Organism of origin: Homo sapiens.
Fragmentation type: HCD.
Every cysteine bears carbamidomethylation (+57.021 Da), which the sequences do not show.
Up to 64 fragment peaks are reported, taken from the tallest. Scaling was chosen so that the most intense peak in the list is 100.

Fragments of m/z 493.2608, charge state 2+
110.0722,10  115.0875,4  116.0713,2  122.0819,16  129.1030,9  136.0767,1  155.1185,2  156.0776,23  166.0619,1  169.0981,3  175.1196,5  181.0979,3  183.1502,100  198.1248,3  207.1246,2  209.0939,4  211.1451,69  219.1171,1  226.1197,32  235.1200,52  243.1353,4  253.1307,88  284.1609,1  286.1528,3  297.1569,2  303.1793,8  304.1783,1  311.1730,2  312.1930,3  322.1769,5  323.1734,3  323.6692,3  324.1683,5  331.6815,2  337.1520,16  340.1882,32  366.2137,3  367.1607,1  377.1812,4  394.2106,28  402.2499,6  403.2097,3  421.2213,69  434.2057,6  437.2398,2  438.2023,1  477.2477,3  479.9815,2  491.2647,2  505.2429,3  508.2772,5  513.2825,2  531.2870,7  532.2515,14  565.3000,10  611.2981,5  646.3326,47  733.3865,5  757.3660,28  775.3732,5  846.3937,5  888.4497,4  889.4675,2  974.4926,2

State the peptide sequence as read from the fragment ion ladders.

The neutral mass of the precursor (m/z 493.2608, 2+) is 984.507 Da.

y ladder from the C-terminus, baseline water + proton = 19.018:
y1 156.0776: +137.0598 = H
y2 253.1307: +97.0531 = P
y3 324.1683: +71.0376 = A
y4 421.2213: +97.0530 = P
y6 646.3326: +225.1113 = a gap, perhaps P + Q
y7 775.3732: +129.0406 = E
Subtract the last y ion from the whole peptide (MH+): 210.14 = a gap, perhaps L/I + P

b fragments, read from the N-terminus, starting with one proton (1.007):
b2 211.1451: +210.1378 = a gap, perhaps L/I + P
b3 340.1882: +129.0431 = E
b4 437.2398: +97.0516 = P
b5 565.3000: +128.0602 = Q
b7 733.3865: +168.0865 = a gap, perhaps A + P
Whole peptide (MH+, less water) minus the last b ion: 234.12 = a gap, perhaps A + Y, or F + S, or H + P

These steps get as far as (210.1378 Da)EPQPAPH, leaving the gaps open.

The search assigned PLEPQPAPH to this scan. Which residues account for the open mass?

The gap of 210.1378 is PL, calculated 210.137.
Its calculated mass is 984.503 Da, and the precursor gives 984.507.

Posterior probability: 99%
Explained peaks:
mz,ion
110.07,Imm-H
156.08,y1
169.10,int(PA)
183.15,a2
198.12,int(PQ-CO)
211.15,b2
226.12,int(PQ)
235.12,y2-H2O
243.14,int(LE)
253.13,y2
297.16,int(QPA)
312.19,a3
322.18,b3-H2O
323.17,int(PQP)
323.67,y6 2+
324.17,y3
340.19,b3
394.21,int(PQPA)
403.21,y4-H2O
421.22,y4
437.24,b4
491.26,int(PQPAP)
532.25,y5-NH3
565.30,b5
646.33,y6
733.39,b7
757.37,y7-H2O
775.37,y7